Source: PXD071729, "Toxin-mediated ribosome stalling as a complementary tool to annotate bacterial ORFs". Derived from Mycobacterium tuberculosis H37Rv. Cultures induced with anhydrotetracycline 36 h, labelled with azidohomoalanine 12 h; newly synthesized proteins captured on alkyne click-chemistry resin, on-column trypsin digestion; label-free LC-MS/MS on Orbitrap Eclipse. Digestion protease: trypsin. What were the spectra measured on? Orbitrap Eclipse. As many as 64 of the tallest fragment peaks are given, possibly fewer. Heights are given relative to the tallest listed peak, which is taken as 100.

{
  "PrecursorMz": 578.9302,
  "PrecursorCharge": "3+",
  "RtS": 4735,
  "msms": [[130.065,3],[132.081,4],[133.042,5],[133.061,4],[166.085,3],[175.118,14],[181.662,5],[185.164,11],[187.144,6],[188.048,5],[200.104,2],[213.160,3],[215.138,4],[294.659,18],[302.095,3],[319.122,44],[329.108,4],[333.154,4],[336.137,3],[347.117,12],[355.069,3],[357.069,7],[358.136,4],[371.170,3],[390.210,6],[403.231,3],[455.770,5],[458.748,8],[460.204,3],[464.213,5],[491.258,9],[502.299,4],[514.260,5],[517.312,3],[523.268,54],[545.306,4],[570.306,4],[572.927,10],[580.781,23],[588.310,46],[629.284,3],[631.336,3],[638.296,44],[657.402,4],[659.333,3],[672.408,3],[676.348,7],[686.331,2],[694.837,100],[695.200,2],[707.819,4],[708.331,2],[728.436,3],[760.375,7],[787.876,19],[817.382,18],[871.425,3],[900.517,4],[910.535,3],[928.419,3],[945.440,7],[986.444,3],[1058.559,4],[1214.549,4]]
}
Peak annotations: {"a1+": 133.04, "y1+": 175.12, "a2+": 319.12, "b2-H2O+": 329.11, "b2+": 347.12, "y3+": 403.23, "y7++": 458.75, "b3+": 460.20, "y4+": 502.30, "y8-H2O++": 514.26, "y8++": 523.27, "precursor-H2O+++": 572.93, "y9++": 580.78, "y10-H2O++": 629.28, "y5+": 631.34, "y10++": 638.30, "y11-NH3++": 686.33, "y11++": 694.84, "y6+": 760.38, "y12++": 787.88}
Best match: C[Carbamidomethyl]WLDDEREEVLDR [high]
Calculated monoisotopic mass: 1733.7679 Da; Error: +0.5 ppm; Explained intensity: 59%; Source protein: Uncharacterized protein Rv2411c (Rv2411c, P9WLA9); Residues: 374-386; Residues the ladder does not order: L11-D12
Likely interfering peptide: VIQGFMIQGGDPTGTGR (3+, m/z 578.63): b2+ 213.16, y4+ 390.21, y5+ 491.26, b5+ 545.31, y6+ 588.31, b6+ 676.35, y9+ 817.38, y10+ 945.44